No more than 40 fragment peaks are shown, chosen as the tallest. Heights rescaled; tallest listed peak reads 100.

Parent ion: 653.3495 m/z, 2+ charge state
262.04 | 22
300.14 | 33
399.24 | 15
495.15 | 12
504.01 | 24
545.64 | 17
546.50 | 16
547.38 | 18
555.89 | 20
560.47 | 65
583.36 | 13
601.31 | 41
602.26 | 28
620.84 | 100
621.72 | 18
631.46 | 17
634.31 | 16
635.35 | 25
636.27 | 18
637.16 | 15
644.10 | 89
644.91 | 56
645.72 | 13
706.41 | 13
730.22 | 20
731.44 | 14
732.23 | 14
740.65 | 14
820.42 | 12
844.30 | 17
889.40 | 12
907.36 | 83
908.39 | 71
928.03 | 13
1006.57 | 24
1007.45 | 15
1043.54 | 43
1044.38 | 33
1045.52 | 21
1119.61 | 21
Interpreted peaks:
y2	262.04
y6	706.41
y7	820.42
y8	907.36
y9	1006.57
y9++	504.01
y10	1119.61
y10++	560.47
b3	300.14
b6-NH3	583.36
b4 or y3	399.24
b9-H2O or y8-H2O	889.40
parent-H2O++	644.10
y9 isotope	1007.45
Leading candidate: SVLVSNGHLHDK
Certainty: very strong
Other possibilities: none
Modifications: none; Molecular formula: C56H92N18O18; Calculated mass: 1304.6837 Da; Precursor mass error: +0.6 ppm; Matched intensity: 39%; Bonds covered: 6 of 11; Measured neutral mass: 1304.684 Da

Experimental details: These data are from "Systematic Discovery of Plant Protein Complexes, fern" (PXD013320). This sample is of Ceratopteris richardii origin. Digestion protease: trypsin. MS used: Orbitrap Fusion. The fragment scans are low resolution (about ±0.5 m/z).